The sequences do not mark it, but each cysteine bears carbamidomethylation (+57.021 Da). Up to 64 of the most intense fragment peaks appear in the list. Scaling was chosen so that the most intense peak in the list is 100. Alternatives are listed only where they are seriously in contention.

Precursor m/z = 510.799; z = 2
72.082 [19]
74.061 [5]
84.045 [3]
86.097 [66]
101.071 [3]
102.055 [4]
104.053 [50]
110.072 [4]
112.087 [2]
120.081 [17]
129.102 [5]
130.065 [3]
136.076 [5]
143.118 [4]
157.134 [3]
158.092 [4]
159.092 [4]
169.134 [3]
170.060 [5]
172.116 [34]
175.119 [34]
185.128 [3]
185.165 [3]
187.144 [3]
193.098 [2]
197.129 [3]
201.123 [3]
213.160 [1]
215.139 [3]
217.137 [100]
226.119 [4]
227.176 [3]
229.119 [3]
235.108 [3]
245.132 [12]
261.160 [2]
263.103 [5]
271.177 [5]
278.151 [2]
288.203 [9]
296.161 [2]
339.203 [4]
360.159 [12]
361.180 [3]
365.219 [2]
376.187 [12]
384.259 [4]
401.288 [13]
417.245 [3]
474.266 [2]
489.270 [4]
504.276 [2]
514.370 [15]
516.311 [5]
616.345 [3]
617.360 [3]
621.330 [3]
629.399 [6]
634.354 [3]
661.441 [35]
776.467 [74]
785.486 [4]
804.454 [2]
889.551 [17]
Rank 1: MLDFLLLR (confidence 99%)
Explained intensity: 74%; Cleavages seen: 7 of 7; Source protein: Helicase (FRAAL6330, Q0RC74); Order taken from the database: none
Fragment matches: 86.097: Imm-L/I; 104.053: Imm-M; 112.087: Imm-R-NH3; 120.081: Imm-F; 158.092: y1-NH3; 175.119: y1; 201.123: internal LD-CO; 217.137: a2; 227.176: internal LL; 229.119: internal LD; 235.108: internal DF-CO; 245.132: b2; 261.160: internal FL; 263.103: internal DF; 271.177: y2-NH3; 288.203: y2; 360.159: b3; 376.187: internal LDF; 384.259: y3-NH3; 401.288: y3; 489.270: internal LDFL; 514.370: y4; 661.441: y5; 776.467: y6; 889.551: y7

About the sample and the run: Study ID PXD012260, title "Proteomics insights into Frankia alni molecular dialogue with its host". Species sampled: Frankia alni ACN14a. Experimental condition: strain: ACN14a. Protease for the digest: trypsin. Run on Q Exactive.